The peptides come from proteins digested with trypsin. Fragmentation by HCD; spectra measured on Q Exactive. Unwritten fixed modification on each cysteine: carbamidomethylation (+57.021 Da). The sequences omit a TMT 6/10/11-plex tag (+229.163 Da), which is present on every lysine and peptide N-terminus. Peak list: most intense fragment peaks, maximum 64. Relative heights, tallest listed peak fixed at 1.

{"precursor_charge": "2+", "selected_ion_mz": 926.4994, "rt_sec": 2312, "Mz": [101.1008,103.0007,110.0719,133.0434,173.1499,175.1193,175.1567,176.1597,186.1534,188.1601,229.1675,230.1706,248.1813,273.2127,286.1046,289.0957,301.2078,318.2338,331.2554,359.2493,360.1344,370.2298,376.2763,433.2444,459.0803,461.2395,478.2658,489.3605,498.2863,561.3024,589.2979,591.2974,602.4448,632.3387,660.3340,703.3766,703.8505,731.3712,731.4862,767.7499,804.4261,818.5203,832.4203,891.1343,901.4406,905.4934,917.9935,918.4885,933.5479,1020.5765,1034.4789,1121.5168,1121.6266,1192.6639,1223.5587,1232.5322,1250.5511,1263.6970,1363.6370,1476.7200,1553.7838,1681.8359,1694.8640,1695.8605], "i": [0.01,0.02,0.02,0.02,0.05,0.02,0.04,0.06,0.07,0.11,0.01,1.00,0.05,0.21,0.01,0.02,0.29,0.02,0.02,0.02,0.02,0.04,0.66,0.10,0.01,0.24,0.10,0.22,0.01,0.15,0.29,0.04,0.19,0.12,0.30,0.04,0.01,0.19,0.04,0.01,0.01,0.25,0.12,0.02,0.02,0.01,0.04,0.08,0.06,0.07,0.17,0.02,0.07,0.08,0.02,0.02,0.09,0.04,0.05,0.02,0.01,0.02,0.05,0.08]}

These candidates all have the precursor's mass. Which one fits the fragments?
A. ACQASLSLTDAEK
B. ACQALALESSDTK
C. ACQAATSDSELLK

Result: C, ACQAATSDSELLK. Matching the b and y ions to the spectrum gives 8 for A, 8 for B and 21 for C.

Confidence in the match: 0.99
Peak assignments:
cleaved tag 230.1706
y1 376.2763
b4 660.3340
b3 589.2979
b1 301.2078
y5 818.5203
b2 461.2395
y2 489.3605
a1 273.2127
b5 731.3712
y3 602.4448
b8 1034.4789
a3 561.3024
a4 632.3387
b6 832.4203
a2 433.2444
b10 1250.5511
y9 1192.6639
parent-17^2+i 918.4885
y7 1020.5765
y8 1121.6266
y6 933.5479
b11 1363.6370
y10 1263.6970
y4 731.4862
parent-17^2 917.9935
a5 703.3766
y1-17 359.2493
int(CQA) 360.1344
b12 1476.7200
b10-18 1232.5322
b9 1121.5168
immonium C(cam) 133.0434
b7-18 901.4406
int(CQ) 289.0957
a6 804.4261